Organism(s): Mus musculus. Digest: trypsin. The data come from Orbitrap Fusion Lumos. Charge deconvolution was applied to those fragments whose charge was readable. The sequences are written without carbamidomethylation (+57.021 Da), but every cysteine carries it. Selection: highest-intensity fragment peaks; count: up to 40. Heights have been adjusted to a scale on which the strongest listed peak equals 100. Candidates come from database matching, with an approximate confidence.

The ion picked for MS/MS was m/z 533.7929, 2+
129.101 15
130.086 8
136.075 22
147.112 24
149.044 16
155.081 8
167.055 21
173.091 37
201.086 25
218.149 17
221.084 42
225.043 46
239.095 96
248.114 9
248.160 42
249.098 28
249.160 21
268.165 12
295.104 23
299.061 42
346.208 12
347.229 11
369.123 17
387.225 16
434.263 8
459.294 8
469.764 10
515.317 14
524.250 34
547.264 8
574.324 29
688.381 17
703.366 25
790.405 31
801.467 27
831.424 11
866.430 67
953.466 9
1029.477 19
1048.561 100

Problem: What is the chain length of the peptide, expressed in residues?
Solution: Residues: 9.

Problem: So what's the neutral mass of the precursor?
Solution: 1065.571 Da; that is (m/z − 1.00728) times 2.

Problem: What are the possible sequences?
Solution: QHINAWVAK
How sure: 99%

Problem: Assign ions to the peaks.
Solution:
ion	m/z
y5	574.324
b2-17	249.098
y7	801.467
y1	147.112
y6	688.381
y2	218.149
y1-18	129.101
b7-18	831.424
y8(2+)	469.764
b2-18	248.114
y1-17	130.086
b5-17	547.264

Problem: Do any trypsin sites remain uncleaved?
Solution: None present.